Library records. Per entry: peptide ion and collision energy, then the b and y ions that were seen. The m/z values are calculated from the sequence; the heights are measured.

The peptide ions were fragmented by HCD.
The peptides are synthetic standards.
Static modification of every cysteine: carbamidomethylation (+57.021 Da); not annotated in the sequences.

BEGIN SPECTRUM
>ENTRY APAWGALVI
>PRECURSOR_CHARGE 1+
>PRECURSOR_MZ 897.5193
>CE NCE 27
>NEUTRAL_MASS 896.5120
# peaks
m/z 667.356 intensidad 100 b_7
m/z 766.425 intensidad 84 b_8
m/z 554.272 intensidad 52 b_6
m/z 483.235 intensidad 40 b_5
m/z 426.214 intensidad 23 b_4
m/z 240.134 intensidad 13 b_3
m/z 658.392 intensidad 13 y_6
m/z 169.097 intensidad 8 b_2
END SPECTRUM

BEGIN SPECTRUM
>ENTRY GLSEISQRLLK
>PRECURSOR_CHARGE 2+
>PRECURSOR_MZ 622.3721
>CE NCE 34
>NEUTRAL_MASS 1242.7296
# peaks
m/z 744.473 intensidad 100 y_6
m/z 1073.631 intensidad 63 y_9
m/z 857.557 intensidad 57 y_7
m/z 537.319 intensidad 44 y_9 2+
m/z 171.113 intensidad 34 b_2
m/z 986.599 intensidad 27 y_8
m/z 147.113 intensidad 22 y_1
m/z 258.145 intensidad 18 b_3
m/z 1097.631 intensidad 18 b_10
m/z 387.187 intensidad 15 b_4
m/z 984.547 intensidad 14 b_9
m/z 871.463 intensidad 13 b_8
m/z 657.441 intensidad 12 y_5
m/z 429.282 intensidad 11 y_7 2+
m/z 260.197 intensidad 10 y_2
m/z 529.382 intensidad 8 y_4
m/z 436.235 intensidad 7 b_8 2+
m/z 493.803 intensidad 6 y_8 2+
m/z 593.861 intensidad 5 y_10 2+
m/z 373.281 intensidad 4 y_3
m/z 500.271 intensidad 2 b_5
m/z 372.740 intensidad 1 y_6 2+
END SPECTRUM

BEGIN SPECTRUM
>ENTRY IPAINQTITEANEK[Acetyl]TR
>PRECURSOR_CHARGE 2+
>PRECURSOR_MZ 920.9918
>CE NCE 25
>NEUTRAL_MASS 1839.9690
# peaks
m/z 864.450 intensidad 100 y_15 2+
m/z 990.485 intensidad 74 y_8
m/z 1446.718 intensidad 50 y_12
m/z 1204.617 intensidad 44 y_10
m/z 1103.569 intensidad 37 y_9
m/z 282.181 intensidad 36 b_3
m/z 760.395 intensidad 28 y_6
m/z 889.437 intensidad 26 y_7
m/z 738.414 intensidad 23 b_7
m/z 395.265 intensidad 22 b_4
m/z 1332.675 intensidad 21 y_11
m/z 637.367 intensidad 19 b_6
m/z 851.499 intensidad 19 b_8
m/z 509.308 intensidad 17 b_5
m/z 689.358 intensidad 15 y_5
m/z 1630.839 intensidad 13 y_14
m/z 211.144 intensidad 12 b_2
m/z 446.272 intensidad 9 y_3
m/z 780.405 intensidad 9 y_13 2+
m/z 1081.589 intensidad 8 b_10
m/z 1559.802 intensidad 8 y_13
m/z 175.119 intensidad 6 y_1
m/z 276.167 intensidad 6 y_2
m/z 575.315 intensidad 6 y_4
m/z 952.546 intensidad 4 b_9
m/z 1395.711 intensidad 4 b_13
m/z 723.863 intensidad 2 y_12 2+
m/z 815.923 intensidad 2 y_14 2+
END SPECTRUM

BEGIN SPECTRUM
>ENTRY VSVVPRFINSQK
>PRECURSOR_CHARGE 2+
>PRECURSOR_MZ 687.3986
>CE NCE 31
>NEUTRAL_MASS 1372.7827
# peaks
m/z 989.553 intensidad 100 y_8
m/z 286.176 intensidad 63 b_3
m/z 637.864 intensidad 42 y_11 2+
m/z 187.108 intensidad 36 b_2
m/z 147.113 intensidad 35 y_1
m/z 495.280 intensidad 32 y_8 2+
m/z 1227.684 intensidad 25 b_11
m/z 594.348 intensidad 23 y_10 2+
m/z 544.814 intensidad 22 y_9 2+
m/z 1088.621 intensidad 22 y_9
m/z 1012.594 intensidad 21 b_9
m/z 1099.626 intensidad 17 b_10
m/z 362.203 intensidad 16 y_3
m/z 385.245 intensidad 15 b_4
m/z 898.551 intensidad 14 b_8
m/z 476.246 intensidad 13 y_4
m/z 1187.690 intensidad 13 y_10
m/z 1274.722 intensidad 10 y_11
m/z 275.171 intensidad 9 y_2
m/z 785.467 intensidad 4 b_7
m/z 550.317 intensidad 3 b_10 2+
m/z 736.399 intensidad 3 y_6
m/z 892.500 intensidad 3 y_7
m/z 506.801 intensidad 2 b_9 2+
m/z 589.330 intensidad 2 y_5
END SPECTRUM

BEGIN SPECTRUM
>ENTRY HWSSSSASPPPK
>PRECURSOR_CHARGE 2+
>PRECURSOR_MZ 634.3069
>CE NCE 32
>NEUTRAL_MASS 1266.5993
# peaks
m/z 438.271 intensidad 100 y_4
m/z 324.146 intensidad 72 b_2
m/z 944.468 intensidad 69 y_10
m/z 341.218 intensidad 48 y_3
m/z 1130.548 intensidad 31 y_11
m/z 830.343 intensidad 25 b_8
m/z 244.166 intensidad 18 y_2
m/z 857.436 intensidad 12 y_9
m/z 525.303 intensidad 9 y_5
m/z 743.311 intensidad 6 b_7
m/z 411.178 intensidad 4 b_3
m/z 415.675 intensidad 4 b_8 2+
m/z 770.404 intensidad 4 y_8
m/z 464.201 intensidad 3 b_9 2+
m/z 512.728 intensidad 3 b_10 2+
m/z 672.274 intensidad 3 b_6
m/z 927.396 intensidad 3 b_9
m/z 147.113 intensidad 2 y_1
m/z 498.210 intensidad 2 b_4
m/z 565.777 intensidad 2 y_11 2+
m/z 585.242 intensidad 2 b_5
m/z 596.340 intensidad 2 y_6
m/z 683.372 intensidad 2 y_7
m/z 1024.448 intensidad 2 b_10
END SPECTRUM

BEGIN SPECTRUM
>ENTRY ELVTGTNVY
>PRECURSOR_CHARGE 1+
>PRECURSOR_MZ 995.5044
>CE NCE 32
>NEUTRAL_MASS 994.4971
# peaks
m/z 243.134 intensidad 100 b_2
m/z 342.202 intensidad 46 b_3
m/z 715.362 intensidad 30 b_7
m/z 281.150 intensidad 21 y_2
m/z 443.250 intensidad 20 b_4
m/z 814.430 intensidad 18 b_8
m/z 500.271 intensidad 17 b_5
m/z 654.309 intensidad 14 y_6
m/z 601.319 intensidad 13 b_6
END SPECTRUM

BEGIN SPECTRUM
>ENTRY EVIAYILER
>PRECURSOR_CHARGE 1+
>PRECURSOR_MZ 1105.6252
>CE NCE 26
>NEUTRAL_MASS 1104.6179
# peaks
m/z 175.119 intensidad 100 y_1
m/z 689.387 intensidad 62 b_6
m/z 576.303 intensidad 50 b_5
m/z 976.583 intensidad 22 y_8
m/z 802.471 intensidad 21 b_7
m/z 413.239 intensidad 20 b_4
m/z 931.513 intensidad 16 b_8
m/z 530.330 intensidad 9 y_4
m/z 764.430 intensidad 7 y_6
m/z 304.162 intensidad 5 y_2
END SPECTRUM

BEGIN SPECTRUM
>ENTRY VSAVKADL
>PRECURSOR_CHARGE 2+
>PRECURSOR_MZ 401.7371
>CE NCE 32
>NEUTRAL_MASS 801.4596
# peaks
m/z 446.261 intensidad 100 y_4
m/z 703.398 intensidad 48 y_7
m/z 545.329 intensidad 34 y_5
m/z 187.108 intensidad 31 b_2
m/z 616.366 intensidad 28 y_6
m/z 258.145 intensidad 18 b_3
m/z 132.102 intensidad 10 y_1
m/z 247.129 intensidad 4 y_2
m/z 318.166 intensidad 2 y_3
m/z 671.372 intensidad 2 b_7
m/z 357.213 intensidad 1 b_4
END SPECTRUM